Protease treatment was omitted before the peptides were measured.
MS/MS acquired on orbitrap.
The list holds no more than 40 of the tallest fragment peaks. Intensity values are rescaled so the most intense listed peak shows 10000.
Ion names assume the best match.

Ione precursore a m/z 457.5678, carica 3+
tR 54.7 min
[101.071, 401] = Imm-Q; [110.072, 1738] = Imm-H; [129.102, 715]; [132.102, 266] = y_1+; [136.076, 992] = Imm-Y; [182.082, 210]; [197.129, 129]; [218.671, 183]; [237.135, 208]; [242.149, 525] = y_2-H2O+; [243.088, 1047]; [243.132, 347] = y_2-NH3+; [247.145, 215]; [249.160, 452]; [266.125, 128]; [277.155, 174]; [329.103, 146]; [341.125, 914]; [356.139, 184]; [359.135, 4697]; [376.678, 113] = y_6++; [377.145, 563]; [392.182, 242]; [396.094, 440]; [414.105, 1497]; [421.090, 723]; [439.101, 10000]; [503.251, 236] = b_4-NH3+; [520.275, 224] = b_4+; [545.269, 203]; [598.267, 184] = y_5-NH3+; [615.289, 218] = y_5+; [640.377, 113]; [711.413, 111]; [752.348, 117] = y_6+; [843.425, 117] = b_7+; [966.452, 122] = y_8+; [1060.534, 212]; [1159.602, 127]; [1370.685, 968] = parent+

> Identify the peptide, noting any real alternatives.
1. KYLDVHSMHQL - 99%

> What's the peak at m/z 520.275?
m/z 520.275 is labelled b_4+, which refers to the first 4 residues (KYLD), charge 1+.

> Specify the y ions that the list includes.
y1, y5, y6 and y8.